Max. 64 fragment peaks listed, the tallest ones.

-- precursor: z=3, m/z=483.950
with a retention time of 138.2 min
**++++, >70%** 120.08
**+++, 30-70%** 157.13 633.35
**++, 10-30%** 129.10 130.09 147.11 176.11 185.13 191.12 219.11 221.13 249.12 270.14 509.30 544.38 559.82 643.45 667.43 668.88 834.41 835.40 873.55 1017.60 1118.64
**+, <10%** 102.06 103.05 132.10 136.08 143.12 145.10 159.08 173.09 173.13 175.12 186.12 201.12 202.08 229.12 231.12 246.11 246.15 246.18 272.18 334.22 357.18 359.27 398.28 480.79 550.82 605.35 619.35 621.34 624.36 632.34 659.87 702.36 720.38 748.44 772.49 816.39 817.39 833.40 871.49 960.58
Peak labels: 120.08 imm(F), 157.13 a(2), 633.35 y(12) 2+, 1017.60 y(10), 185.13 b(2), 559.82 y(11) 2+, 191.12 internal-AF-CO, 129.10 y(1)-H2O, 221.13 internal-FT-CO, 147.11 y(1), 544.38 y(5), 509.30 y(10) 2+, 1118.64 y(11), 643.45 y(6), 873.55 y(8), 668.88 y(13) 2+, 219.11 internal-AF, 130.09 y(1)-NH3, 249.12 internal-FT, 772.49 y(7), 960.58 y(9), 359.27 y(3), 550.82 y(11)-H2O 2+, 246.18 y(2), 659.87 y(13)-H2O 2+, 624.36 y(12)-H2O 2+, 159.08 internal-TG, 480.79 y(9) 2+, 398.28 internal-VGKL, 201.12 internal-EV-CO, 229.12 internal-EV, 102.06 imm(E), 246.11 internal-TGS
Plausible peptides:
* IAFTGSTEVGKLVK: 0.99
Chemical formula: C66H112N16O20 | Theoretical neutral mass: 1448.8239 Da | Backbone bonds with an ion: 12 of 13 | From protein: Retinaldehyde dehydrogenase 3 (ALDH1A3, P47895) | Position in protein: 253-266 | Protein's organism: Homo sapiens | Observed mass: 1448.828 Da

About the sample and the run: Derived from Homo sapiens. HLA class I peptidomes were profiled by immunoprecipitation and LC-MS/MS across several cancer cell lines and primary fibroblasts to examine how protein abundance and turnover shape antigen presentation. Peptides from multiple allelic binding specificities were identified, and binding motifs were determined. Sample conditions: strain: HCC1937; material: cells; extract: HLA class I bound peptides (immunoprecipitation); method: Q Exactive. Method used for fragmentation: HCD.